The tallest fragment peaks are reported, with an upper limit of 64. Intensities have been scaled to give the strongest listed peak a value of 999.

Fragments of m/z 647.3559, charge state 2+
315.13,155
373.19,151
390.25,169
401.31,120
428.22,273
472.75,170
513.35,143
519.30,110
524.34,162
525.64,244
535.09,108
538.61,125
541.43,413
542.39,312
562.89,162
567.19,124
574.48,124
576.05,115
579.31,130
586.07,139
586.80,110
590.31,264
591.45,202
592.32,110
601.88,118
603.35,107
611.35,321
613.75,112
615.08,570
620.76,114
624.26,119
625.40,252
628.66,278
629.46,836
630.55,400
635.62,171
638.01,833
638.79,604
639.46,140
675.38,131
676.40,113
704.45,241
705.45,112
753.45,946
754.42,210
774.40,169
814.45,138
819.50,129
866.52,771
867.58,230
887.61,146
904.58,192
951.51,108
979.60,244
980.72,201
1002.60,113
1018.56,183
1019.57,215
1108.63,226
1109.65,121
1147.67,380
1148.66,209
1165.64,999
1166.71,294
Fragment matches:
| m/z | ion |
|---|---|
| 390.25 | y3 +NEK |
| 590.31 | y5 +TV |
| 753.45 | y6 +Y |
| 866.52 | y7 +I |
| 979.60 | y8 +I |
| 1108.63 | y9 +E |
| 1165.64 | y10 +G |
| 315.13 | b3 +KGE |
| 428.22 | b4 +I |
| 541.43 | b5 +I |
| 704.45 | b6 +Y |
| 904.58 | b8 +TV |
| 1018.56 | b9 +N |
| 1147.67 | b10 +E |
| 373.19 | y3-NH3 |
| 524.34 | b5-NH3 |
| 887.61 | b8-NH3 |
| 574.48 | b10(2+) or y10-H2O(2+) |
| 638.01 | p-H2O(2+) |
| 705.45 | b6 isotope |
| 754.42 | y6 isotope |
| 867.58 | y7 isotope |
| 1109.65 | y9 isotope |
| 1166.71 | y10 isotope |
Interpretation: KGEIIYTVNEK
Confidence: 99%
PTMs: none
Formula: C58H96N14O19
Precursor mass error: -0.3 ppm
Cleavages seen: 9 of 10
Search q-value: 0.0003
Precursor neutral mass: 1292.697 Da
Stretches of unproven order: T7-V8

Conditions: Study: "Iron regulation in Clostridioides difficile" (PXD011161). The sample analysed here came from Clostridioides difficile 050-P50-2011. The study examines how Clostridioides difficile adapts to iron limitation and what role the ferric uptake regulator Fur plays, using transcriptomics, proteomics and metabolomics. Wild type and a fur mutant were grown in minimal medium with low (0.2 µM) or high (15 µM) iron and harvested in exponential phase. The sample: material: cells (cytoplasmic proteome); genotype: wild type; treatment: high iron; dose: 15 µM iron; time: exponential growth phase; medium: Clostridium difficile minimal medium (CDMM). Protease used: trypsin. Spectra were acquired by CID fragmentation; the instrument was LTQ Orbitrap Elite. The fragment scans are low resolution (about ±0.5 m/z).